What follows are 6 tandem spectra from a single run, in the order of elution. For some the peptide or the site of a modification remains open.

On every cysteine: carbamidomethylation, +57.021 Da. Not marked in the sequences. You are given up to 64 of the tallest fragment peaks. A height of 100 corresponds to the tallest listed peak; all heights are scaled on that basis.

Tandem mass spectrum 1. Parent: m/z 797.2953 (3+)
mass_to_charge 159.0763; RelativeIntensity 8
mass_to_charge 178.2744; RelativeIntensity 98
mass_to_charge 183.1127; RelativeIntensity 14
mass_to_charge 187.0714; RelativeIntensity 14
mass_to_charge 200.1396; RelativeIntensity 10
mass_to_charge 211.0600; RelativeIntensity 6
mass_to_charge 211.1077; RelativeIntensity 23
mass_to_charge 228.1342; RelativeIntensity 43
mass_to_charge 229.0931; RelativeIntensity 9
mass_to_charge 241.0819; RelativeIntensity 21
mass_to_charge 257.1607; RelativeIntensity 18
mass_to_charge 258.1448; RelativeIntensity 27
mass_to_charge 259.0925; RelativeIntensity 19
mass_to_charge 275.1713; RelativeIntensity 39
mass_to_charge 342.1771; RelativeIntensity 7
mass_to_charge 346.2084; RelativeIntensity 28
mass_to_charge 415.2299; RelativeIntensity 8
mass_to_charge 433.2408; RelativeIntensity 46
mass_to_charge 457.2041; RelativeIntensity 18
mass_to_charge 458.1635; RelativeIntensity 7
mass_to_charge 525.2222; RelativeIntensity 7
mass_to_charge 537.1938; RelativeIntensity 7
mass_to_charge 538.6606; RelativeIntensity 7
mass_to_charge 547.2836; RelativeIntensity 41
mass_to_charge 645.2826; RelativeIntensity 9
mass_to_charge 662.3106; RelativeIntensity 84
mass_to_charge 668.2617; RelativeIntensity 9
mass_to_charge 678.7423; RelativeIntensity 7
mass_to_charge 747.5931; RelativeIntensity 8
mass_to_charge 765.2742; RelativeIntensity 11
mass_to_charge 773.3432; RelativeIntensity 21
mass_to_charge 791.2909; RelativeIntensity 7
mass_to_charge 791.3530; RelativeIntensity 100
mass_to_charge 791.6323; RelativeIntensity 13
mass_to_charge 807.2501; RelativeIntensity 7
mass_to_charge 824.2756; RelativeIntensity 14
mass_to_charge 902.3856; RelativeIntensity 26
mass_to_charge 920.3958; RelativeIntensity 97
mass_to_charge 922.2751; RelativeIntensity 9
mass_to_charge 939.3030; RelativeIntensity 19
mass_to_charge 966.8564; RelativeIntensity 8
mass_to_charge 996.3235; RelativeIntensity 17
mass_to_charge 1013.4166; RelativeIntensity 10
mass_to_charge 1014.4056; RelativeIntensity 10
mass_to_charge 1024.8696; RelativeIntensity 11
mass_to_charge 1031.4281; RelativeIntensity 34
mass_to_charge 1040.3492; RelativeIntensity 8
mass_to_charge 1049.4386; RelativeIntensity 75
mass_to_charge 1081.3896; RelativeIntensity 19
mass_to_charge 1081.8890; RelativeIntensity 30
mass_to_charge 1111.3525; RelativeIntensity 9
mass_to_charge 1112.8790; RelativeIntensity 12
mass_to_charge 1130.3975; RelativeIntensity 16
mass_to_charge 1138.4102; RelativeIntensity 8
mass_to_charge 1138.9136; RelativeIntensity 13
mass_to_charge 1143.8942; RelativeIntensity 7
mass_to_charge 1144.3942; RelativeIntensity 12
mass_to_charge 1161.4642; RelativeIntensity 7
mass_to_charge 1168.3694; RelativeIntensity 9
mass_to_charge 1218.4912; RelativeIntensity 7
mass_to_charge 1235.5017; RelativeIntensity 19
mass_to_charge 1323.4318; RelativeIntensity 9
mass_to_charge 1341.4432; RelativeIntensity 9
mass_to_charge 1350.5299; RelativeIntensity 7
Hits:
* INNDNNDDTDGEEEEDNSAQK, carrying an aluminium ion in place of three protons (+23.958 Da) at an undetermined site | 0.90
Marked peaks:
- internal SA, 159.0763
- internal GE, 187.0714
- a2+, 200.1396
- b2-NH3+, 211.1077
- b2+, 228.1342
- internal NN, 229.0931
- internal EE-H2O, 241.0819
- y2-H2O+, 257.1607
- y2-NH3+, 258.1448
- internal EE, 259.0925
- y2+, 275.1713
- b3+, 342.1771
- y3+, 346.2084
- y4-H2O+, 415.2299
- y4+, 433.2408
- y9++, 525.2222
- y5+, 547.2836
- y6-NH3+, 645.2826
- y6+, 662.3106
- y7-H2O+, 773.3432
- prec-H2O+++, 791.2909
- y7+, 791.3530
- prec-H2O+++ M+1, 791.6323
- b7-NH3+, 807.2501
- b7+, 824.2756
- y8-H2O+, 902.3856
- y8+, 920.3958
- b8-NH3+, 922.2751
- b8+, 939.3030
- y9-H2O+, 1031.4281
- b9+, 1040.3492
- y9+, 1049.4386
- y10-NH3+, 1161.4642
- y11+, 1235.5017
- b12-H2O+, 1323.4318
- b12+, 1341.4432
- y12+, 1350.5299

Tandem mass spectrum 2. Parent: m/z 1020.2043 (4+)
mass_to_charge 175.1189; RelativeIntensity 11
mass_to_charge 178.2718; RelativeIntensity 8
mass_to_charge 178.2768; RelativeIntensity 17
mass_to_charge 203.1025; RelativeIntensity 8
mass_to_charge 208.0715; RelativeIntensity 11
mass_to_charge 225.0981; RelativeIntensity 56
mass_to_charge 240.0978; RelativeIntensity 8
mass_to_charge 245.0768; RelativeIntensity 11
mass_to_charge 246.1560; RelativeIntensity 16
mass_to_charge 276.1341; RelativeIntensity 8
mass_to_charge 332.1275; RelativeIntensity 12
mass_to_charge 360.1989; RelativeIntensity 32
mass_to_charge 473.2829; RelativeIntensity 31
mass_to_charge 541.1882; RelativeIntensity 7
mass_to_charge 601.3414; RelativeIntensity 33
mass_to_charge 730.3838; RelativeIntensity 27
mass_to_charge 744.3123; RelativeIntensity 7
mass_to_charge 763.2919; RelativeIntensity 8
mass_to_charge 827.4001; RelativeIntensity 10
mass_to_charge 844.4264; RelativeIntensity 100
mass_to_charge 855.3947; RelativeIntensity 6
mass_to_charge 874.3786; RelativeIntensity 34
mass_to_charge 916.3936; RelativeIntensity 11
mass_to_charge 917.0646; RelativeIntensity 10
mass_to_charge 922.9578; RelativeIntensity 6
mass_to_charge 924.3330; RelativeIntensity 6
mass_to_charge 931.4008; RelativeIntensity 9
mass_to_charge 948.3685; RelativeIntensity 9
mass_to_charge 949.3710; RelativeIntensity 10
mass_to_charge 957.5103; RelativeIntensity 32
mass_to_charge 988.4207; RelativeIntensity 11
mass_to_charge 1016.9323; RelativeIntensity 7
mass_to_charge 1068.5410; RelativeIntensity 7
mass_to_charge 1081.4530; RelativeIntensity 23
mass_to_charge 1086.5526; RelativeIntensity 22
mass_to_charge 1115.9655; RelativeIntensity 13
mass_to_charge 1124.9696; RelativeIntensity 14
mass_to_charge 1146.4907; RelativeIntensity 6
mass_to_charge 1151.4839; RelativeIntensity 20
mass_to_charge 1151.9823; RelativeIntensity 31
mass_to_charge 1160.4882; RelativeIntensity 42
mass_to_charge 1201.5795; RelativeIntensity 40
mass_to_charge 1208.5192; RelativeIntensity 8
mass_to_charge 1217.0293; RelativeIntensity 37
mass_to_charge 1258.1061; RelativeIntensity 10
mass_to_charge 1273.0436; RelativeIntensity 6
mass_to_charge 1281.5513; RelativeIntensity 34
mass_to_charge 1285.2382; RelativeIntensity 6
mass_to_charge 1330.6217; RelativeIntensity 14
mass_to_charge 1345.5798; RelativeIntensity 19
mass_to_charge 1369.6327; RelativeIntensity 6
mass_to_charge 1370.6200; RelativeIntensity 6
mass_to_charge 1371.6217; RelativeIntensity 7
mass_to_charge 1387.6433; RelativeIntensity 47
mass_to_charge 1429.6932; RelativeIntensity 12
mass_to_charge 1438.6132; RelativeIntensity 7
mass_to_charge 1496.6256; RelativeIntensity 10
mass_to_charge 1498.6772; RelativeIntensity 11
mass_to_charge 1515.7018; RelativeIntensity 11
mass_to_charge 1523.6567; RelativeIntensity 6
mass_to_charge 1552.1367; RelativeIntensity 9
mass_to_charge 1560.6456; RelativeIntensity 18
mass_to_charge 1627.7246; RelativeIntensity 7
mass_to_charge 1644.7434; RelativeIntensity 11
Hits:
* SHPENDEDREGEELKN[Ammonia-loss]NGESAIEQGEDEINEQLNAR | 0.15
* SHPENDEDREGEELKNN[Ammonia-loss]GESAIEQGEDEINEQLNAR | 0.15
* other | 0.70
The site of the modification is ambiguous.
Marked peaks (first sequence):
- y1+, 175.1189
- b2+, 225.0981
- internal DE, 245.0768
- y2+, 246.1560
- y3+, 360.1989
- y4+, 473.2829
- y5+, 601.3414
- y6+, 730.3838
- y7-NH3+, 827.4001
- y7+, 844.4264
- b15-H2O++, 874.3786
- b8+, 924.3330
- y8+, 957.5103
- y9-H2O+, 1068.5410
- y9+, 1086.5526
- b21-H2O++, 1151.9823
- y10+, 1201.5795
- b22-H2O++, 1208.5192
- b23-H2O++, 1273.0436
- y34+++, 1285.2382
- y11+, 1330.6217
- y12-H2O+, 1369.6327
- y12-NH3+, 1370.6200
- y12-NH3+ M+1, 1371.6217
- y12+, 1387.6433
- b27++, 1496.6256
- y13-NH3+, 1498.6772
- y13+, 1515.7018
- b28-H2O++, 1552.1367
- y14-NH3+, 1627.7246
- y14+, 1644.7434

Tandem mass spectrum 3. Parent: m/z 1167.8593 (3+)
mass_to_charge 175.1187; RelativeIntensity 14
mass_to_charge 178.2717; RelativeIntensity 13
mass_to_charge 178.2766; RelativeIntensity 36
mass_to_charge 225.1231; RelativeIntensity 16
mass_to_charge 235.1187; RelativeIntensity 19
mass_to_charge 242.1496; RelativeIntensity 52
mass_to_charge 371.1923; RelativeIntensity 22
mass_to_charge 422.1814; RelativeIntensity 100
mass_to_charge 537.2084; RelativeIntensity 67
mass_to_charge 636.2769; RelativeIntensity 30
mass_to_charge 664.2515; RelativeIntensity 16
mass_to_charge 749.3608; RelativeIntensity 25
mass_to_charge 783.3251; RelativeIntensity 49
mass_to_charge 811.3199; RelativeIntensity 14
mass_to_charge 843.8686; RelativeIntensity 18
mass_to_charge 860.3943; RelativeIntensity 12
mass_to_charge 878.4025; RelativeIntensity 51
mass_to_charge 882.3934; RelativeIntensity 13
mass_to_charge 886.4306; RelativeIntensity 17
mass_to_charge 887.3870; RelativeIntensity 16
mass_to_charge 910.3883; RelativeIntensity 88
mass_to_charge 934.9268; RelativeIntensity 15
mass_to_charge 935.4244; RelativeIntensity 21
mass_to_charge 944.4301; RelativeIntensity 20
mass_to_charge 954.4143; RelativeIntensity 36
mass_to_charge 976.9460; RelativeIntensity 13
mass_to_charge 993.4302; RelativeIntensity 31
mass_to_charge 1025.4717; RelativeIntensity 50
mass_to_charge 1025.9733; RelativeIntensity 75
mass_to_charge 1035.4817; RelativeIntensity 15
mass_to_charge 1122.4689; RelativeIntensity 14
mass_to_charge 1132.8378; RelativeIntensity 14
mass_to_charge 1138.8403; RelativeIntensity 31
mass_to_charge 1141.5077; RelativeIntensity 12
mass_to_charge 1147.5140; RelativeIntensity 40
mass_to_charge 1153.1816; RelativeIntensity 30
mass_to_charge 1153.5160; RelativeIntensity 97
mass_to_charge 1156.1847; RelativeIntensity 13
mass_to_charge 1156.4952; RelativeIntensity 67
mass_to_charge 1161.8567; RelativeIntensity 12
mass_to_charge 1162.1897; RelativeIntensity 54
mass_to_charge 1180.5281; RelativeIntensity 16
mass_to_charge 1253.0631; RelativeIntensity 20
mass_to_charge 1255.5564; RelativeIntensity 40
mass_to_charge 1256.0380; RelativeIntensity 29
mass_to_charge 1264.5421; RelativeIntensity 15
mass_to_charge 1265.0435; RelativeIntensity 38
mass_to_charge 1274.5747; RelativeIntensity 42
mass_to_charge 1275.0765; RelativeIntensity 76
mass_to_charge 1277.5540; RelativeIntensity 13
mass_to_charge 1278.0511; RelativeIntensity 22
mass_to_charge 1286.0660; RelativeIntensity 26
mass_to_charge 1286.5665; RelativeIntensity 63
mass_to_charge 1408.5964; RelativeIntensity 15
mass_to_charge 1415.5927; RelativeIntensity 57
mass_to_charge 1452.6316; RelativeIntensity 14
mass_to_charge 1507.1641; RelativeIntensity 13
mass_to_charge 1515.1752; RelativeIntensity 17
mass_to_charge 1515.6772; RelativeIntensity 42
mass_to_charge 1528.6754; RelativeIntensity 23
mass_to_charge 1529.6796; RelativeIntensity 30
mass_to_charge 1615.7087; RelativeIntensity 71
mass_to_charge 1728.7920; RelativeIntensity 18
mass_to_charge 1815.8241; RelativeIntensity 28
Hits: unidentified

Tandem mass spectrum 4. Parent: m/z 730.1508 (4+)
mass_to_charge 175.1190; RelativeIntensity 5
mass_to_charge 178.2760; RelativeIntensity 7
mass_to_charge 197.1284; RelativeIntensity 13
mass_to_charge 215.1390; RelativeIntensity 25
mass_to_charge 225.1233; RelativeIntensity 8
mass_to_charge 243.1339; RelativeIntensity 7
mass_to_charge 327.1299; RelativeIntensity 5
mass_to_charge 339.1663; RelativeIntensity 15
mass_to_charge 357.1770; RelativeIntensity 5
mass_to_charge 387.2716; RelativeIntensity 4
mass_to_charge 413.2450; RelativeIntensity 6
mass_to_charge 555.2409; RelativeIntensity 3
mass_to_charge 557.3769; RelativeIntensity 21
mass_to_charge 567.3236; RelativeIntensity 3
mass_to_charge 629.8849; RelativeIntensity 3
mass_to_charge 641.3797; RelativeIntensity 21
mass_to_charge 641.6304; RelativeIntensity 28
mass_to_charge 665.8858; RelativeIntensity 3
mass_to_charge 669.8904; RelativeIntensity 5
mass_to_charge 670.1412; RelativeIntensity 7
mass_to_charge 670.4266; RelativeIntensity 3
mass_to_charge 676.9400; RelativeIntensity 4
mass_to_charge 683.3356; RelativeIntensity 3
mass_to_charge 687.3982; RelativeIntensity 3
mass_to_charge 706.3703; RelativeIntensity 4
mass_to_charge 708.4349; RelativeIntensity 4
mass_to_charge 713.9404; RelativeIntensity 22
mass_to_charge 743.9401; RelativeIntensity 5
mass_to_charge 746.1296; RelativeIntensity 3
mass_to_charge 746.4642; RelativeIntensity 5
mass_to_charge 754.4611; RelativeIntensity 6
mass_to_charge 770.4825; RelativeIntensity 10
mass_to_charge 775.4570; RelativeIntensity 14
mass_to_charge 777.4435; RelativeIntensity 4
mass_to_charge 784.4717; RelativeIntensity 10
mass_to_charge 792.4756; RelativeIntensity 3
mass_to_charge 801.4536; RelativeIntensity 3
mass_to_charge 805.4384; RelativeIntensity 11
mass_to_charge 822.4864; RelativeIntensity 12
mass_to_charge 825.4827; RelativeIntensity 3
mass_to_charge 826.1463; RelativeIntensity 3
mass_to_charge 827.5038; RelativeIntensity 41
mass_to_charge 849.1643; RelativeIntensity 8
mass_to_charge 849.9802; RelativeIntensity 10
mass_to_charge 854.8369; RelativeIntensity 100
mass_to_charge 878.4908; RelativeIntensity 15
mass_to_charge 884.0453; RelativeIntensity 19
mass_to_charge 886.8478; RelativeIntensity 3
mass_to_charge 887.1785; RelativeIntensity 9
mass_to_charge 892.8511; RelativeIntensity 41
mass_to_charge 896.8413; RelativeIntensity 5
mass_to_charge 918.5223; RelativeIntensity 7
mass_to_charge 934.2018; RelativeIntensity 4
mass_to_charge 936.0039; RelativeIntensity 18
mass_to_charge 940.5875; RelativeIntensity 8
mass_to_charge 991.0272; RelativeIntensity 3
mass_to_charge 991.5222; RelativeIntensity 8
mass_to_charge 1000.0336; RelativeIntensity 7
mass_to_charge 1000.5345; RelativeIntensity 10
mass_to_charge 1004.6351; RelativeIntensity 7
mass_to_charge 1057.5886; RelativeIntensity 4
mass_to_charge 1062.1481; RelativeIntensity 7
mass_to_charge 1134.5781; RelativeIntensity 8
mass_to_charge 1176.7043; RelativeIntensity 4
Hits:
* IYRLCVLQDGPDLDLYRNPLTLLR at M+1 | 0.90
Marked peaks:
- y1+, 175.1190
- y10++, 629.8849
- y11++, 687.3982
- b5+, 706.3703
- y12++, 743.9401
- a6+, 777.4435
- y13++, 801.4536
- b6+, 805.4384
- y14++, 849.9802
- y15++, 878.4908
- b7+, 918.5223
- y16++, 936.0039
- y17-H2O++, 991.0272
- y17-NH3++, 991.5222
- y17++, 1000.0336
- y17++ M+1, 1000.5345

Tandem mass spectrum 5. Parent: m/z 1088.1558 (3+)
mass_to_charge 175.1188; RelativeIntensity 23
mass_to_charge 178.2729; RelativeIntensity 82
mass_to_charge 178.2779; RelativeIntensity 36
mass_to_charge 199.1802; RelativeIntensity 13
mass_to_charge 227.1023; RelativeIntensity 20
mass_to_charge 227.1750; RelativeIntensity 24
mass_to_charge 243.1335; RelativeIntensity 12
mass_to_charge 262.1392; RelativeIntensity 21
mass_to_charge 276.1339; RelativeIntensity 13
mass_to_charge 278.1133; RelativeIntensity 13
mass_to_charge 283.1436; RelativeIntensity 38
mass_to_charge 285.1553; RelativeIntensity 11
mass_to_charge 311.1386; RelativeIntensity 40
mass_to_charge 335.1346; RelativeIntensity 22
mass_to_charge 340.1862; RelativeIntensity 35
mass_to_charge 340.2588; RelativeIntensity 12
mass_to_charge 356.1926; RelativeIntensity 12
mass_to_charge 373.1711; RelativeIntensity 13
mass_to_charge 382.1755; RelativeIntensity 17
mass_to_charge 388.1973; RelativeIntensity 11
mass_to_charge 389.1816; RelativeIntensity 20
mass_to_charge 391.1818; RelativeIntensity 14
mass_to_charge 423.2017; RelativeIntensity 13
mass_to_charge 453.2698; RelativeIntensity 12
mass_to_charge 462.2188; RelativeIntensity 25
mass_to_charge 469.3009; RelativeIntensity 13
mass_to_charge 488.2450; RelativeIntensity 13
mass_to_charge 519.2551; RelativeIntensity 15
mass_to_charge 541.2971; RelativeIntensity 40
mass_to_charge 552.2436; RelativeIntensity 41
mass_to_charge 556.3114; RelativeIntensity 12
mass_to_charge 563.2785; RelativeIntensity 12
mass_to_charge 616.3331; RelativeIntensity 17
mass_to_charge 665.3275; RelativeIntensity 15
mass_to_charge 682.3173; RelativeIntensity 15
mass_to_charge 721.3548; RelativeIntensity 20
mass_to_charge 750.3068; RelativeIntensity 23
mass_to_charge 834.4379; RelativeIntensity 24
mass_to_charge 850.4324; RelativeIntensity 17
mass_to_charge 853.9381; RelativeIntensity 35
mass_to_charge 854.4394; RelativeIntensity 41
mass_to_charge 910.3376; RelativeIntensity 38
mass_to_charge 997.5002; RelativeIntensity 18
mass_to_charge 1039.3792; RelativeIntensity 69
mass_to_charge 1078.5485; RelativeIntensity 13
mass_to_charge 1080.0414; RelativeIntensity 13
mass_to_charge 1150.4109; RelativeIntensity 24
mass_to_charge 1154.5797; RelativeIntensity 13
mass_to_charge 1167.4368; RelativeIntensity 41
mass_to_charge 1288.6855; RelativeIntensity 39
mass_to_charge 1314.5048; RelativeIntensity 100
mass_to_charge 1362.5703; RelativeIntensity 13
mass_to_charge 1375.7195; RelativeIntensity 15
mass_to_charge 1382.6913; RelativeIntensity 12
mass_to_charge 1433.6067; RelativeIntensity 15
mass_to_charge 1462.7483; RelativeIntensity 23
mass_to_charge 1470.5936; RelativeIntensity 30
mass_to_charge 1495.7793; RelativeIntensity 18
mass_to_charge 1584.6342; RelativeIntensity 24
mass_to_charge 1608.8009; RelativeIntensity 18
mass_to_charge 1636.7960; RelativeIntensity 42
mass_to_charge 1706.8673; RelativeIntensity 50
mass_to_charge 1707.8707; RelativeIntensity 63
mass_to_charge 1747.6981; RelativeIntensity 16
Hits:
* FYAPELLYYANK[Acetyl]YNGVFQECCQAEDK | 0.99
Marked peaks:
- y2+, 262.1392
- a2+, 283.1436
- b2+, 311.1386
- internal YNG, 335.1346
- internal PEL, 340.1862
- internal ANK[Acetyl], 356.1926
- y3-H2O+, 373.1711
- b3+, 382.1755
- y3+, 391.1818
- internal PELL, 453.2698
- y4+, 462.2188
- internal YANK[Acetyl], 519.2551
- internal PELLY, 616.3331
- b6+, 721.3548
- y6+, 750.3068
- b7+, 834.4379
- y7+, 910.3376
- b8+, 997.5002
- y8+, 1039.3792
- y9-NH3+, 1150.4109
- y9+, 1167.4368
- y10+, 1314.5048
- y12+, 1470.5936
- y13+, 1584.6342
- y14+, 1747.6981

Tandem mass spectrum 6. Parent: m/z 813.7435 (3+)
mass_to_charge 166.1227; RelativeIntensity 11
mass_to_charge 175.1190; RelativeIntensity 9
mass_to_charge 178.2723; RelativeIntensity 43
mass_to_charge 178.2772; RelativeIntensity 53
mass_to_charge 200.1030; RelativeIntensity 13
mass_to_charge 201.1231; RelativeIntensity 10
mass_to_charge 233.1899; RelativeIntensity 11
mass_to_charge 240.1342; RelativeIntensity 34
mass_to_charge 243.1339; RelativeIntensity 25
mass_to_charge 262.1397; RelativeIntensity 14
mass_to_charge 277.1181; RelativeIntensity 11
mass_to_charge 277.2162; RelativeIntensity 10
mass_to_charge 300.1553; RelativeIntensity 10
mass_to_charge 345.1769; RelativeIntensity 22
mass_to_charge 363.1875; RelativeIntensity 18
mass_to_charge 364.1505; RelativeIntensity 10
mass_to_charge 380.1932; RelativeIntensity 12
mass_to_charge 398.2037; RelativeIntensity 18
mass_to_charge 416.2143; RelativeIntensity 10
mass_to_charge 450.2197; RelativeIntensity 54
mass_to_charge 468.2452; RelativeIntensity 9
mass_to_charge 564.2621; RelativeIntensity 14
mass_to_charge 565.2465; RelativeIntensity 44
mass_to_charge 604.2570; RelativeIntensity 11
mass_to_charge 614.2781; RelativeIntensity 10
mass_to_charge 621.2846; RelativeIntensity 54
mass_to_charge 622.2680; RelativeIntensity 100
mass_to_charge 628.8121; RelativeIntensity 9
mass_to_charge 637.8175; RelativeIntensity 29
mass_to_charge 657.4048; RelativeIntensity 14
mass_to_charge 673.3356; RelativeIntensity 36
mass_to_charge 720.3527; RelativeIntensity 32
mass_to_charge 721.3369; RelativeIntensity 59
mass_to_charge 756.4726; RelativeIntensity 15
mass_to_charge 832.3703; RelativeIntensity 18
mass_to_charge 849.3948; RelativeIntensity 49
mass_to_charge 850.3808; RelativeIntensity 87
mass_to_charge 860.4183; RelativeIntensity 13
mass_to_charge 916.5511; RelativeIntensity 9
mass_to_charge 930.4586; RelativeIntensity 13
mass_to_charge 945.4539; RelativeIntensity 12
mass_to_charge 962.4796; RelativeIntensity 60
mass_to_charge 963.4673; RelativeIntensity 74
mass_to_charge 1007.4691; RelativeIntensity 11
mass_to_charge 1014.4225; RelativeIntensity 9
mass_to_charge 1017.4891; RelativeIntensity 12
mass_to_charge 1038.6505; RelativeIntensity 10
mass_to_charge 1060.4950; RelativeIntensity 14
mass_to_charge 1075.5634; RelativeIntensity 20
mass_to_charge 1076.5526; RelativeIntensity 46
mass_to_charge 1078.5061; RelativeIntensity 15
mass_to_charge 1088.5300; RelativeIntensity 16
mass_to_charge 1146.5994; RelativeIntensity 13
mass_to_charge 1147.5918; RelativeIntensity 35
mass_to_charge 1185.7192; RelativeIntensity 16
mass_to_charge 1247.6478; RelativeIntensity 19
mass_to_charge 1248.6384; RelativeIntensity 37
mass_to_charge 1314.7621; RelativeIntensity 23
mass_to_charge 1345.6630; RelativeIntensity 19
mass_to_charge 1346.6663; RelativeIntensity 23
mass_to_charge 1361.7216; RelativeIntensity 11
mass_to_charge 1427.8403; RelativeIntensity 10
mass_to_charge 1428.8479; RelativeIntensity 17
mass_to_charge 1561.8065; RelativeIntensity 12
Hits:
* GSISASEFVEALTALLEVGN[Deamidated]STDK | 0.90
Marked peaks:
- internal SI, 201.1231
- b3-H2O+, 240.1342
- internal LE, 243.1339
- y2+, 262.1397
- internal EF, 277.1181
- internal VEA, 300.1553
- b4+, 345.1769
- y3+, 363.1875
- internal SEF, 364.1505
- b5-H2O+, 398.2037
- b5+, 416.2143
- y4+, 450.2197
- y5+, 565.2465
- y6-H2O+, 604.2570
- b7-H2O+, 614.2781
- y6+, 622.2680
- y7+, 721.3369
- y8-H2O+, 832.3703
- y8+, 850.3808
- b9-H2O+, 860.4183
- y9-H2O+, 945.4539
- y9+, 963.4673
- b10+, 1007.4691
- b11-H2O+, 1060.4950
- y10+, 1076.5526
- b11+, 1078.5061
- y11+, 1147.5918
- y12+, 1248.6384
- b14-H2O+, 1345.6630
- b14-H2O+ M+1, 1346.6663
- y13+, 1361.7216
- y15+, 1561.8065

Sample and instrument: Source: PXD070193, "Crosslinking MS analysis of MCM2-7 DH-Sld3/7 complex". The biological source of the sample is Saccharomyces cerevisiae. Crosslinking mass spectrometry was used to check the 3D organisation of the phosphorylated MCM2-7 double hexamer bound to Sld3-Sld7, especially the flexible Sld3/7 regions, in support of cryo-EM models. A single BS3-crosslinked preparation was digested and fractionated by size exclusion chromatography, and each fraction was analysed by LC-MS/MS, with some fractions injected twice. Sample conditions: run type: fraction series; material: purified MCM2-7 double hexamer-Sld3/Sld7 protein complex; treatment: BS3 crosslinking; dose: 5 mM BS3; extract: tryptic peptides, size exclusion enriched crosslinked peptides; fraction: SEC fraction 7. Digestion enzyme: trypsin. Data acquired on Orbitrap Fusion Lumos.